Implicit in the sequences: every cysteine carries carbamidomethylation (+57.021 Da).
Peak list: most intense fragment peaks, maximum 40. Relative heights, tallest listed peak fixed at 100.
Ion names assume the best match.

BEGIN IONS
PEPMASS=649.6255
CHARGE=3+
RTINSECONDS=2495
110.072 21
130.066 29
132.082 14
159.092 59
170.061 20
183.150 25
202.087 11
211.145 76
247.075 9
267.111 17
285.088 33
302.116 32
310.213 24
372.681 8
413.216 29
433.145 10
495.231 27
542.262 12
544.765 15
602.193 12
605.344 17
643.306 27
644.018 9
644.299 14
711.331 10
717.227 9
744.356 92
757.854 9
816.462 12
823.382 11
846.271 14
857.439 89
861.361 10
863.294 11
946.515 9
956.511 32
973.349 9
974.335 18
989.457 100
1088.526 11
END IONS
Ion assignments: Imm-H (110.07); y2-NH3(2+) (130.07); Imm-W (159.09); internal DM (247.08); internal EH (267.11); b2 (302.12); y6(2+) (372.68); y3 (413.22); y4 (542.26); y5 (643.31); b6-NH3 (717.23); y6 (744.36); y13(2+) (757.85); y14(2+) (823.38); b7-NH3 (846.27); y7 (857.44); b7 (863.29); y8 (956.51); b8-H2O (973.35); b8-NH3 (974.34)
Best candidate: WDMADN(deam)EQVLTTEHEK (fairly high, 85%) or WDMADNEQ(deam)VLTTEHEK (very low, 5%)
Positional isomers that this scan does not fully resolve.
Precursor mass error: +9.4 ppm | Matched intensity: 54% | Protein: Probable splicing factor YJU2B (YJU2B, P13994) | Position in protein: 122-137 | Organism: Homo sapiens | Precursor neutral mass: 1945.855 Da

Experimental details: Species sampled: Homo sapiens. Enzyme: trypsin. Acquired with HCD fragmentation.